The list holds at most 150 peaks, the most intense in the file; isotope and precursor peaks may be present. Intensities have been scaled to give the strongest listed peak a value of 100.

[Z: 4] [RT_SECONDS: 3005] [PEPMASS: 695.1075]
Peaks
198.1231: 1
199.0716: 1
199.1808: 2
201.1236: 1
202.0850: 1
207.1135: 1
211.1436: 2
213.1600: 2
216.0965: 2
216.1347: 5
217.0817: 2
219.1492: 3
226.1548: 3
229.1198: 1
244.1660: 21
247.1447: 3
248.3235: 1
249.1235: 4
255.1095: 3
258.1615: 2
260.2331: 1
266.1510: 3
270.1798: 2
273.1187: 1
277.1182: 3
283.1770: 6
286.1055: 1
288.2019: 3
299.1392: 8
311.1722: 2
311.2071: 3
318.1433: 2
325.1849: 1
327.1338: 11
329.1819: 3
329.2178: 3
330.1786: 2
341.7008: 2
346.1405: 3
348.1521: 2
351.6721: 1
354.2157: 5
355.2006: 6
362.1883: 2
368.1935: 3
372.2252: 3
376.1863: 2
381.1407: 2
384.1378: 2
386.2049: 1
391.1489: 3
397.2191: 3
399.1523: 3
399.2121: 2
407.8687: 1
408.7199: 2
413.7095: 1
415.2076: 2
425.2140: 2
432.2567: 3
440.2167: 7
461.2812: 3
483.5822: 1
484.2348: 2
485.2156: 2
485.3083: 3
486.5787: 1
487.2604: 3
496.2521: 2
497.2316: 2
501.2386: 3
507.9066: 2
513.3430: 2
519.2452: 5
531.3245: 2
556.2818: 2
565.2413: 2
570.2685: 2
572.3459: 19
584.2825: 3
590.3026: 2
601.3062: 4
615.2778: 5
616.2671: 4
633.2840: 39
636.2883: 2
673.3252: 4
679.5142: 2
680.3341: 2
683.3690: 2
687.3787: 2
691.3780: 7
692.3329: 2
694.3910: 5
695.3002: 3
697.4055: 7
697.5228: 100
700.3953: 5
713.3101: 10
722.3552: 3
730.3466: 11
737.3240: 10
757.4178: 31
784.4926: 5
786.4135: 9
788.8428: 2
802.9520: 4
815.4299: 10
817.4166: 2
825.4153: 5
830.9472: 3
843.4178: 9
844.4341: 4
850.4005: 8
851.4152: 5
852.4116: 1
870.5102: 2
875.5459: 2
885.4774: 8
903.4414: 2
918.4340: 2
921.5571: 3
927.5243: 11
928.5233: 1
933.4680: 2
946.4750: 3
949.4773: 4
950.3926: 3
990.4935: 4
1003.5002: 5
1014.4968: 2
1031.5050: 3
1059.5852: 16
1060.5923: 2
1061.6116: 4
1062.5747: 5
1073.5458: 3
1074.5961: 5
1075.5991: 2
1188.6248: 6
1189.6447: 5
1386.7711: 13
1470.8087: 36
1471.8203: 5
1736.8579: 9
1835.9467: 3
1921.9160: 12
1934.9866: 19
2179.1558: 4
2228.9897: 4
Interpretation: SSESKNPLFESTPK(cam)NFGIGQSIQPK - probable, 85%; SSESKNPLFE(cam)STPKNFGIGQSIQPK - unlikely, 5%
Positional isomers that this scan does not fully resolve.
Elemental formula: C122H193N33O41; Theoretical neutral mass: 2776.4032 Da; Mass error: -0.8 ppm; Backbone bonds with an ion: 18 of 24; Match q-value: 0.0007; Protein: Large ribosomal subunit protein eL8B (RPL8B, Q5ANA1); Protein's organism: Candida albicans; Neutral mass: 2776.401 Da
Marked peaks for the leading candidate: 244.1660 -> y2 | 372.2252 -> y3 | 485.3083 -> y4 | 572.3459 -> y5 | 700.3953 -> y6 | 757.4178 -> y7 | 870.5102 -> y8 | 927.5243 -> y9 | 1074.5961 -> y10 | 1188.6248 -> y11 | 687.3787 -> y12(2+) | 1470.8087 -> y13 | 1934.9866 -> y17 | 683.3690 -> y18(3+) | 391.1489 -> b4 | 519.2452 -> b5 | 633.2840 -> b6 | 730.3466 -> b7 | 843.4178 -> b8 | 990.4935 -> b9 | 226.1548 -> y2-H2O | 354.2157 -> y3-H2O | 355.2006 -> y3-NH3 | 341.7008 -> y6-H2O(2+) | 885.4774 -> y16-H2O(2+) | 286.1055 -> b3-H2O | 501.2386 -> b5-H2O | 615.2778 -> b6-H2O | 616.2671 -> b6-NH3 | 713.3101 -> b7-NH3 | 825.4153 -> b8-H2O | 413.7095 -> b8-NH3(2+) | 815.4299 -> a8 | 255.1095 -> internal GQS-H2O | 273.1187 -> internal GQS | 311.1722 -> internal QSI-H2O | 325.1849 -> internal NPL | 329.1819 -> internal QSI | 330.1786 -> internal SKN | 386.2049 -> internal IGQS | 397.2191 -> internal PK(cam)N | 601.3062 -> internal PK(cam)NFG | 928.5233 -> y9 iso1 | 1075.5991 -> y10 iso1 | 1471.8203 -> y13 iso1

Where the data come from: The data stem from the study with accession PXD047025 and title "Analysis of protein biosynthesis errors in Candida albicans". The sample was taken from Candida albicans. Sample conditions: strain: T0; genotype: wild type; material: cells; medium: YPD; time: exponential phase (OD 1.0-1.5). Digestion: trypsin. Instrument for these spectra: Q Exactive.